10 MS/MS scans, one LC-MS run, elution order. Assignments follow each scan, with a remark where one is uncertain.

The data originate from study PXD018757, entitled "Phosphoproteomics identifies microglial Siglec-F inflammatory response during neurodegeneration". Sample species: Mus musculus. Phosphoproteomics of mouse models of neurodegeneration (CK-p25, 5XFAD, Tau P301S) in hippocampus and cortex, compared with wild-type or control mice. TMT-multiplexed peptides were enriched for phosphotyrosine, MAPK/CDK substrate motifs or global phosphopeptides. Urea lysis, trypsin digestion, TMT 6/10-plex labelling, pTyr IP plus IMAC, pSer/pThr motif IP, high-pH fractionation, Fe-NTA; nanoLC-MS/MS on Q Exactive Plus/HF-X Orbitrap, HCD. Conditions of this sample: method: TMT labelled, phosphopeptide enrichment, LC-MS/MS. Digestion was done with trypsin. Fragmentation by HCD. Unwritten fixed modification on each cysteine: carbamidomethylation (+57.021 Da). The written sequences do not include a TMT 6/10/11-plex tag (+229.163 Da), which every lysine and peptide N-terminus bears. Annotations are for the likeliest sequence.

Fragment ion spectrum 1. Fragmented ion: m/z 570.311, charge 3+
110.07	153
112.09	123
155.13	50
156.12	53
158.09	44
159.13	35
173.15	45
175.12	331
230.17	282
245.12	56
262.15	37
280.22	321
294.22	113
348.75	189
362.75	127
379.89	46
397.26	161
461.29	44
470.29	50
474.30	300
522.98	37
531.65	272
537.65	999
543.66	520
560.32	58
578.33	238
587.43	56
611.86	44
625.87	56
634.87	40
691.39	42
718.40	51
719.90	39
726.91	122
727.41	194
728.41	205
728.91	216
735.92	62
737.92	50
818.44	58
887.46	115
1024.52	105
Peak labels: y1 +R = 175.12, y2 +S = 262.15, y4 +LV = 474.30, y7 +QTD = 818.44, b1 +K = 587.43, b1++ = 294.22, b2++ +H = 362.75, y1-NH3 = 158.09, y2-NH3 = 245.12, y8-H3PO4 = 887.46, y9-H3PO4 = 1024.52, b3-H3PO4++ = 397.26, b4-H3PO4++ = 461.29, b7-H3PO4++ = 625.87, p-H3PO4+++ = 537.65, H immonium = 110.07, R-NH3 immonium = 112.09, intact tag = 230.17
Potential peptides:
1) KHS[+79.9663]QTDLVSR | 98%
Intensity explained: 51%
Bond coverage: 6 of 9

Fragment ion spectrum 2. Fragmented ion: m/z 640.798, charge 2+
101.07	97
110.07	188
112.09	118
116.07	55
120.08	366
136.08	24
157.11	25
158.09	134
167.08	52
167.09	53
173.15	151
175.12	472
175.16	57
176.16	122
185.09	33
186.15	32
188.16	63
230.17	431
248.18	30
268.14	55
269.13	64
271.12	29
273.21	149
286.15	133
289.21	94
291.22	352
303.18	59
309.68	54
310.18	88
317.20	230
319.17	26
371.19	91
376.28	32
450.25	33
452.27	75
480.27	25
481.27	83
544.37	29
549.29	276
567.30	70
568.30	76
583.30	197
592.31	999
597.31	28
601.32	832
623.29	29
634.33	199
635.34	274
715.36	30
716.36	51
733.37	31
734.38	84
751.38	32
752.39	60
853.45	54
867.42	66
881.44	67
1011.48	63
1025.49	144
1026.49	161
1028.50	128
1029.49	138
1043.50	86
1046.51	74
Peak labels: y1 +R = 175.12, y2 +Q = 303.18, y3 +F = 450.25, y5 +PS = 634.33, b1 +S = 317.20, b2 +Y = 480.27, y1-H2O = 157.11, y1-NH3 = 158.09, y2-NH3 = 286.15, b3-H3PO4 = 549.29, b5-H3PO4 = 733.37, a1 = 289.21, a2 = 452.27, Q immonium = 101.07, R-NH3 immonium = 112.09, F immonium = 120.08, Y immonium = 136.08, intact tag = 230.17
Potential peptides:
1) SYS[+79.9663]PSFQR | 95%
Intensity explained: 33%
Bond coverage: 6 of 7
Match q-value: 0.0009

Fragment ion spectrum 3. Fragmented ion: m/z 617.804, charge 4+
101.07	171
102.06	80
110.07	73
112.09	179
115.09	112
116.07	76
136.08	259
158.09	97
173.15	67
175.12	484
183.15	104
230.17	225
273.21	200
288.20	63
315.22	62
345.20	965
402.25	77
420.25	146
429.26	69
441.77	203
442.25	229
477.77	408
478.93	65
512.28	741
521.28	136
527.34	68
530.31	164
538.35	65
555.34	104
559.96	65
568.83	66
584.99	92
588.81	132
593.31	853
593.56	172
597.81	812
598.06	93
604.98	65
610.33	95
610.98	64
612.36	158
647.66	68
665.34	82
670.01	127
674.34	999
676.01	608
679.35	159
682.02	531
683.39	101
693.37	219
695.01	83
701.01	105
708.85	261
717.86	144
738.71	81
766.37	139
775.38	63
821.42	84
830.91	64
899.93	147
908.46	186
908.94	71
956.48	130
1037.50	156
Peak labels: y1 +R = 175.12, y2 +L = 288.20, y3 +N = 402.25, y4 +Q = 530.31, y5 +Y = 693.37, y6 +Q = 821.42, y7 +S = 908.46, y8 +E = 1037.50, y11++ +PGR = 674.34, b1 +D = 345.20, b2 +P = 442.25, b3 +L = 555.34, b4 +G = 612.36, b5 +A = 683.39, b6++ +R = 420.25, b7++ +D = 477.77, y1-NH3 = 158.09, y11-H2O++ = 665.34, y12-H3PO4++ = 708.85, y13-H3PO4++ = 766.37, b8-H3PO4++ = 512.28, a3 = 527.34, p-H3PO4++++ = 593.31, int PLGARD = 610.33, Q immonium = 101.07, E immonium = 102.06, R-NH3 immonium = 112.09, Y immonium = 136.08, intact tag = 230.17, p-H3PO4++++ iso1 = 593.56
Potential peptides:
1) DPLGARDS[+79.9663]PGRESQYQNLR | 99%
Intensity explained: 61%
Bond coverage: 16 of 18
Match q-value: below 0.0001

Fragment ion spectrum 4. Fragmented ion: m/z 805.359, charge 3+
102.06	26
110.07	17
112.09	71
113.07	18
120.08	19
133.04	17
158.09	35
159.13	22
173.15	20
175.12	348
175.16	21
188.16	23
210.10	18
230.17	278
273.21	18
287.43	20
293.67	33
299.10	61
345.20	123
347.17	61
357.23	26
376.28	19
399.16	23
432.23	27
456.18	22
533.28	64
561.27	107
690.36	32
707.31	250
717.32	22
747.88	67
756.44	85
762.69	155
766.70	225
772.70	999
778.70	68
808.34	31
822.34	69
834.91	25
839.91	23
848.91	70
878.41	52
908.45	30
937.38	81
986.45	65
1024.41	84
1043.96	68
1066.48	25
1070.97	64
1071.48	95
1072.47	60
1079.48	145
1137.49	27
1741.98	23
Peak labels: y1 +R = 175.12, y3 +GD = 347.17, b1 +D = 345.20, b2 +S = 432.23, b3 +E = 561.27, b5 +SC = 808.34, b6 +E = 937.38, b7 +S = 1024.41, b8 +L = 1137.49, b9++ +K = 747.88, b11++ +DS = 848.91, y1-NH3 = 158.09, y7-H3PO4 = 707.31, y8-H3PO4 = 822.34, y11-H3PO4++ = 690.36, y14-H3PO4++ = 878.41, y16-H3PO4++ = 986.45, b11-H2O++ = 839.91, b16-H3PO4++ = 1071.48, a3 = 533.28, p-H3PO4+++ = 772.70, E immonium = 102.06, R-NH3 immonium = 112.09, F immonium = 120.08, C(cam) immonium = 133.04, intact tag = 230.17
Potential peptides:
1) DSESCESLKDSFGS[+79.9663]GDR | 65%
2) DSESCESLKDS[+79.9663]FGSGDR | 30%
The site of the modification is ambiguous.

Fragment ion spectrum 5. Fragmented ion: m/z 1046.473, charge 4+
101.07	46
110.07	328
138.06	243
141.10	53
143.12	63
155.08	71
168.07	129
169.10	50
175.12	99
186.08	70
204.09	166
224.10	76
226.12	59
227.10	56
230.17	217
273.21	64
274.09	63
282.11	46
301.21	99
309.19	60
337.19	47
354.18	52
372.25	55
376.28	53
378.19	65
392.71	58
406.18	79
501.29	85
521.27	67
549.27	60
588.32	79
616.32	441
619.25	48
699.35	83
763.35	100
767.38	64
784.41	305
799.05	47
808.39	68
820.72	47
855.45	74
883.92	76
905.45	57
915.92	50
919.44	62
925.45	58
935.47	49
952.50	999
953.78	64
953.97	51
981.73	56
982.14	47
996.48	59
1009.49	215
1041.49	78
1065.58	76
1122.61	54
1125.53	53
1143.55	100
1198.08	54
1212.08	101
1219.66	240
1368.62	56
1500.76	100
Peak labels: y1 +R = 175.12, y7 = 784.41, y7++ = 392.71, y8 +A = 855.45, y9 +P = 952.50, y10 +L = 1065.58, y11 +G = 1122.61, y12 +P = 1219.66, b1 +A = 301.21, b2 +A = 372.25, b3 +E = 501.29, b4 +D = 616.32, b5 +M[+15.9949] = 763.35, b14++ = 915.92, y7-NH3 = 767.38, y9-NH3 = 935.47, y15-H3PO4 = 1500.76, b5-CH4SO = 699.35, b7-CH4SO = 925.45, b8-CH4SO = 996.48, b9-CH4SO = 1125.53, b11-CH4SO = 1368.62, b17-H3PO4++ = 1041.49, a1 = 273.21, a4 = 588.32, int AP-CO = 141.10, int PG = 155.08, int AP = 169.10, int PAG = 226.12, int PE = 227.10, int PAPA = 337.19, int PAGQ = 354.18, int PGGGH = 406.18, Q immonium = 101.07, H immonium = 110.07, intact tag = 230.17
Potential peptides:
1) AAEDM[+15.9949]PEAEQDLERAPT[+79.9663]PGGGHPDS[+79.9663]PGLPAPAGQQQR | 90%
Intensity explained: 67%
Bond coverage: 13 of 36
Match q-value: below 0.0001

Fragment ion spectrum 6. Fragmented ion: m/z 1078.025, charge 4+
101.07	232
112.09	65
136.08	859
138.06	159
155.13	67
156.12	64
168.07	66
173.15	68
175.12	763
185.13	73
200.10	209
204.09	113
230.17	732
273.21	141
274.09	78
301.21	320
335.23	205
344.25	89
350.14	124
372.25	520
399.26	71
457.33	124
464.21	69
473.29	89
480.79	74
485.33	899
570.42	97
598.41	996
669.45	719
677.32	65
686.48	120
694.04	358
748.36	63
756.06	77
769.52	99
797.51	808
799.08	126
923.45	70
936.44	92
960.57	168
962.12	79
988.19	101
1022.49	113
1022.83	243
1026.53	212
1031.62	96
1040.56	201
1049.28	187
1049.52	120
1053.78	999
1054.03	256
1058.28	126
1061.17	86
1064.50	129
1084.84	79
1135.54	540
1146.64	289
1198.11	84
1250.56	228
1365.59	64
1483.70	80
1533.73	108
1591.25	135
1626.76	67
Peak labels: y1 +R = 175.12, y4 +SSD = 464.21, y6 +NV = 677.32, y7 +A = 748.36, y9 +ST = 936.44, y11 +GA = 1064.50, y12 +A = 1135.54, y13 +D = 1250.56, y14 +D = 1365.59, y16++ +KK = 1040.56, y16+++ = 694.04, y18+++ +AD = 756.06, y19++ +E = 1198.11, y19+++ = 799.08, y22+++ +EED = 923.45, b1 +A = 301.21, b2 +A = 372.25, b3 +L = 485.33, b4 +L = 598.41, b5 +A = 669.45, b6 +Q = 797.51, b7 +Y = 960.57, b8 +A = 1031.62, b9 +D = 1146.64, y24-H3PO4++ = 1483.70, a1 = 273.21, a2 = 344.25, a3 = 457.33, a4 = 570.42, a6 = 769.52, int AL = 185.13, int AQ = 200.10, int YAD = 350.14, int DK = 473.29, Q immonium = 101.07, R-NH3 immonium = 112.09, Y immonium = 136.08, intact tag = 230.17
Potential peptides:
1) AALLAQYADVT[+79.9663]DEEDEADKKDDAGASTANVSSDR | 99%
Intensity explained: 73%
Bond coverage: 22 of 33
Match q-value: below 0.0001

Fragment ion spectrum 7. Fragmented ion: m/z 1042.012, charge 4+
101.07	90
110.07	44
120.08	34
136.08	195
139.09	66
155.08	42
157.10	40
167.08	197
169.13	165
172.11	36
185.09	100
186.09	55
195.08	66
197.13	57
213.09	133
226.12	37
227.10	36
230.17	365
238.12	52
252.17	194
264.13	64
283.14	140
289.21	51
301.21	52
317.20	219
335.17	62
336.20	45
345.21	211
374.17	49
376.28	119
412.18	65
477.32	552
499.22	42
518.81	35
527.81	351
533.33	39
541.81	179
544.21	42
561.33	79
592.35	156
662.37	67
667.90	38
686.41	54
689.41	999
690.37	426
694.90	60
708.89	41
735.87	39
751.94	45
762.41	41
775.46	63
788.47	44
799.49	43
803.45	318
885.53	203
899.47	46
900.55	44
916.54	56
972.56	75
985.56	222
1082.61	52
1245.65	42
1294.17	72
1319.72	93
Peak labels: y1 +K = 376.28, y2 +T = 477.32, y3 +D = 592.35, y4 +P = 689.41, y4++ = 345.21, y5 +V = 788.47, y6 +P = 885.53, y7 +S = 972.56, b1 +S = 317.20, b3 +PF = 561.33, b4 +E = 690.37, b5 +I = 803.45, b6 +I = 916.54, y4-H2O++ = 336.20, b7-H3PO4 = 985.56, b8-H3PO4 = 1082.61, a1 = 289.21, a3 = 533.33, a4 = 662.37, a5 = 775.46, int PG = 155.08, int PS-CO = 157.10, int PS-H2O = 167.08, int VP-CO = 169.13, int PS = 185.09, int GQ = 186.09, int VP = 197.13, int PD = 213.09, int APG = 226.12, int PE = 227.10, int PGQ = 283.14, int PFE = 374.17, int PGQE = 412.18, int PGQES = 499.22, Q immonium = 101.07, F immonium = 120.08, intact tag = 230.17
Potential peptides:
1) SPFEIIS[+79.9663]PPAS[+79.9663]PPEM[+15.9949]TGQRVPSAPGQESPVPDTK | 65%
2) SPFEIIS[+79.9663]PPASPPEM[+15.9949]TGQRVPS[+79.9663]APGQESPVPDTK | 15%
3) SPFEIIS[+79.9663]PPASPPEM[+15.9949]T[+79.9663]GQRVPSAPGQESPVPDTK | 5%
The site of the modification is ambiguous.

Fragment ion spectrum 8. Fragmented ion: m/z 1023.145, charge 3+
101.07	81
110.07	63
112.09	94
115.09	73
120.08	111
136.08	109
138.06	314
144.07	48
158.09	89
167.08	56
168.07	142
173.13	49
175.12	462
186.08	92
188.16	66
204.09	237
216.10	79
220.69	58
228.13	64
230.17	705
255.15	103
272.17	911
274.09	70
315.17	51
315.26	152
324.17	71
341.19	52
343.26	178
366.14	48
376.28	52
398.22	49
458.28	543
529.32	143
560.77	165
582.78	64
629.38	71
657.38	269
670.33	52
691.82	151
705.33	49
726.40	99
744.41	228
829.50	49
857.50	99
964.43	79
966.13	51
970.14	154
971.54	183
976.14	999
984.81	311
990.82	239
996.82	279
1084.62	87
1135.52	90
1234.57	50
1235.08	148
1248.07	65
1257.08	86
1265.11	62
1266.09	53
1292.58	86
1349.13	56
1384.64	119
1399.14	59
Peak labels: y1 +R = 175.12, y2 +P = 272.17, b1 +L = 343.26, b2 +D = 458.28, b3 +A = 529.32, b4 +Q = 657.38, b5 +S = 744.41, b6 +L = 857.50, b7 +N = 971.54, b8 +L = 1084.62, y1-NH3 = 158.09, y2-NH3 = 255.15, y3-H3PO4 = 341.19, y10-H3PO4++ = 582.78, b5-H2O = 726.40, a1 = 315.26, a4 = 629.38, a6 = 829.50, int SLN = 315.17, Q immonium = 101.07, R-NH3 immonium = 112.09, F immonium = 120.08, Y immonium = 136.08, intact tag = 230.17
Potential peptides:
1) LDAQSLNLSQEDFDRYMSGQTS[+79.9663]PR | 90%
2) LDAQSLNLSQEDFDRYMS[+79.9663]GQTSPR | 5%
The site of the modification is ambiguous.
Intensity explained: 50%
Bond coverage: 10 of 23

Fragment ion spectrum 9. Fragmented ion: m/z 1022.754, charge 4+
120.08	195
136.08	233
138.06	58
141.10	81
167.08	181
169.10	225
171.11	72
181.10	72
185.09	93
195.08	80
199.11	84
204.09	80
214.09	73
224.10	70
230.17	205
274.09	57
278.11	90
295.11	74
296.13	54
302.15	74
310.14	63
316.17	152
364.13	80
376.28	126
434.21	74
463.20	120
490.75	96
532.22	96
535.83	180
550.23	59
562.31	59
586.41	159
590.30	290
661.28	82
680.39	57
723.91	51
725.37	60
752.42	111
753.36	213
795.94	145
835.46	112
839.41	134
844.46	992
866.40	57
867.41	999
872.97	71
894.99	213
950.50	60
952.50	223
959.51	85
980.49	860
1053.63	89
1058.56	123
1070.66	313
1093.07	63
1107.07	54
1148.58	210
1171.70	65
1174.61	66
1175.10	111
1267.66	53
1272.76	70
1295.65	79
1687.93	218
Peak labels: y1 +K = 376.28, y3 +PL = 586.41, y8 = 1070.66, y8++ = 535.83, y9 +T = 1171.70, y10 +T = 1272.76, y11++ +S = 680.39, y12++ +S = 723.91, y13++ +G = 752.42, y14++ +S = 795.94, y15 +P = 1687.93, y15++ = 844.46, y16++ +T = 894.99, y17++ +E = 959.51, y19++ +PT = 1058.56, b4 = 590.30, b5 +Y = 753.36, b6 +N = 867.41, b7 +L = 980.49, b9 +PA = 1148.58, b10 +F = 1295.65, y8-NH3 = 1053.63, y15-H2O++ = 835.46, y17-H2O++ = 950.50, y20-H3PO4++ = 1093.07, y21-H3PO4++ = 1174.61, a4 = 562.31, a5 = 725.37, a6 = 839.41, a7 = 952.50, a10 = 1267.66, int PA-CO = 141.10, int PS-H2O = 167.08, int PA = 169.10, int PT-CO = 171.11, int PT-H2O = 181.10, int PS = 185.09, int PT = 199.11, int YN = 278.11, int FM[+15.9949] = 295.11, int PAF = 316.17, int PAFM[+15.9949] = 463.20, int PAFM[+15.9949]S = 550.23, F immonium = 120.08, Y immonium = 136.08, intact tag = 230.17, y21-H3PO4++ iso1 = 1175.10
Potential peptides:
1) SGSEYNLPAFM[+15.9949]SLYS[+79.9663]PTETPSGSSTTPSSGRPLK | 95%
Intensity explained: 87%
Bond coverage: 19 of 33

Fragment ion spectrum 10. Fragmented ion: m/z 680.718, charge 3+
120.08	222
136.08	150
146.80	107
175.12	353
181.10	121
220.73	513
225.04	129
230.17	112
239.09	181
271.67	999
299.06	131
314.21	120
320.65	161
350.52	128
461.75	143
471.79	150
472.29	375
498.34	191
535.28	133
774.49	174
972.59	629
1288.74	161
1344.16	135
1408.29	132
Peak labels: y1 +R = 175.12, y4 +PLI = 498.34, y6 +YL = 774.49, y8 +PT = 972.59, b3++ +SRS[+79.9663] = 320.65, b3-H3PO4++ = 271.67, F immonium = 120.08, Y immonium = 136.08, intact tag = 230.17
Potential peptides:
1) SRS[+79.9663]LPAFPTYLPLIR | 80%
2) S[+79.9663]RSLPAFPTYLPLIR | 10%
The site of the modification is ambiguous.